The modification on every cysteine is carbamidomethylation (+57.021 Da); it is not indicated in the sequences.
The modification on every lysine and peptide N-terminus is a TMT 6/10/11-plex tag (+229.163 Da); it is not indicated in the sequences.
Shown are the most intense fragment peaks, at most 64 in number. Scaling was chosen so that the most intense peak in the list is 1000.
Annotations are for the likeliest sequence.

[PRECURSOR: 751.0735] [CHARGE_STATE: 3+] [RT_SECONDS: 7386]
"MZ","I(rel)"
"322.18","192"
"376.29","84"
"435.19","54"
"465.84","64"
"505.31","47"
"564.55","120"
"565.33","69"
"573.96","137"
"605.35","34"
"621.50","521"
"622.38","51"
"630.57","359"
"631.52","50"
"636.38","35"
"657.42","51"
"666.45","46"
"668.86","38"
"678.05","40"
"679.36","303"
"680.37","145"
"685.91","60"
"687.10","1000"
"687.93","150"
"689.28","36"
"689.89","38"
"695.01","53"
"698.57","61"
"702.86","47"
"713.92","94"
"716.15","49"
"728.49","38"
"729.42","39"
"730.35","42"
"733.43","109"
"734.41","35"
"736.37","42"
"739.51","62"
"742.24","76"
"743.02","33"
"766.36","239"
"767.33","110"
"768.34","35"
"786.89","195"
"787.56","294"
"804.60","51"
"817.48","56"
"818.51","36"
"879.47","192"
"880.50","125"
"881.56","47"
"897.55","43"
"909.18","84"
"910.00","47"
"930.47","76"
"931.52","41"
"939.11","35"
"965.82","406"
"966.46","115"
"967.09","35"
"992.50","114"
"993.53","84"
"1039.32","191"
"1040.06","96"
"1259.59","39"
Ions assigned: y2 (322.18); y3 (435.19); y5 (679.36); y6 (766.36); y7 (879.47); y8 (992.50); b6 (817.48); b7 (930.47); b9²⁺ (573.96); b10 (1259.59); b10²⁺ (630.57); b11²⁺ (687.10); b13²⁺ (786.89); b15²⁺ (909.18); b16²⁺ (965.82); b17²⁺ (1039.32); b5-NH3 (729.42); b10-H2O²⁺ (621.50); y5+i (680.37); y6+i (767.33); b6+i (818.51); y7+i (880.50); b7+i (931.52); y8+i (993.53)
First choice: ANEAMAIDTLLISDELFR
Chance of being right: 0.99
Theoretical neutral mass: 2250.1769 Da
Share of listed intensity explained: 65%
Bonds covered: 10 of 17
Protein's organism: Homo sapiens
Neutral mass: 2250.199 Da
Order not fixed by the main ion series: A1-A6, D8-T9, D14-E15

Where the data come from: This sample is of Homo sapiens origin. The sample: material: formalin-fixed paraffin-embedded tumour tissue; clinical group: soft tissue sarcoma; mixed: 10 sarcoma patient samples plus pooled reference; fraction: high-pH fraction 04. The peptides result from digestion with trypsin. How were the spectra acquired? On Orbitrap Fusion Lumos, using CID. Fragment m/z values are accurate only to about 0.5.